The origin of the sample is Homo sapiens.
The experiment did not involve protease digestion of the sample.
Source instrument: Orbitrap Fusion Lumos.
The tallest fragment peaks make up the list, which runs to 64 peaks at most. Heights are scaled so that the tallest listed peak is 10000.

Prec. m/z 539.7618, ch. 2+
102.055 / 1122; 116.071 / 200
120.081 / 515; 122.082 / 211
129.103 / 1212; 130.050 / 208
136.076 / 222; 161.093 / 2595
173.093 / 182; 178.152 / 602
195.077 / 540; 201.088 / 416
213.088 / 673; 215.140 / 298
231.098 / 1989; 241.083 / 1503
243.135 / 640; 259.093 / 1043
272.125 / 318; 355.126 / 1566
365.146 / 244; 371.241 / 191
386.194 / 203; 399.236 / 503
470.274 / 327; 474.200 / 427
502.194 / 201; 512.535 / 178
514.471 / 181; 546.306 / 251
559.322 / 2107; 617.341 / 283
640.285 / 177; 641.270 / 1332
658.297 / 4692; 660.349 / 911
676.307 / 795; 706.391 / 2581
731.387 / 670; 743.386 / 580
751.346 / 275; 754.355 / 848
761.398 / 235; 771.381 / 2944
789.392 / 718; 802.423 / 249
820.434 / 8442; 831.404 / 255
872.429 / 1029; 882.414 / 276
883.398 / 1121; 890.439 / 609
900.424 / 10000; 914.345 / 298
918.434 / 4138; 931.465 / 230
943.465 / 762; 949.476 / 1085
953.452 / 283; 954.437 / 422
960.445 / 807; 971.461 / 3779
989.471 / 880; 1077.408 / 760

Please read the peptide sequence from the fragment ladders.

The precursor ion (m/z 539.7618, charge 2+) has a neutral mass of 1077.509 Da.

Here is the y series, read from the C-terminus and starting from water plus a proton (19.018):
y2 161.093: +142.075 = a gap consistent with A + A
y(n) 559.322: +398.229 = an unresolved gap
y(n) 706.391: +147.069 = F
y(n) 820.434: +114.043 = N
y(n) 949.476: +129.042 = E
Subtract the last y ion from the whole peptide (MH+): 129.04 = E

Start at 1.007 (a proton) and follow the b series from the N-terminus:
b2 259.093: +258.086 = a gap consistent with E + E
b(n) 676.307: +417.214 = an unresolved gap
b(n) 789.392: +113.085 = L/I
b(n) 918.434: +129.042 = E
b(n) 989.471: +71.037 = A
Taking water and the last b ion from MH+ leaves 71.03 = A

Joining the ladders at b 676.307 and y 559.322: 156.11 = R

Peptide matched to the spectrum: EENFRLEAA, computed mass 1077.509 Da. The masses do not tell L from I, so that choice is not read from the ladders.

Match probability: 99%
Fragment assignments: 102.06 a1 | 120.08 imm(F) | 161.09 y2 | 173.09 int(EA-CO) | 201.09 int(EA) | 215.14 int(LE-CO) | 231.10 a2 | 241.08 b2-H2O | 243.14 int(LE) | 259.09 b2 | 272.13 y3-H2O | 355.13 b3-H2O | 386.19 b6-H2O++ | 399.24 int(RLE) | 470.27 int(RLEA) | 502.19 b4-H2O | 546.31 int(FRLE) | 559.32 y5 | 658.30 b5-H2O | 676.31 b5 | 706.39 y6 | 761.40 a6 | 771.38 b6-H2O | 789.39 b6 | 802.42 y7-H2O | 820.43 y7 | 890.44 a7 | 900.42 b7-H2O | 918.43 b7 | 931.47 y8-H2O | 949.48 y8 | 971.46 b8-H2O | 989.47 b8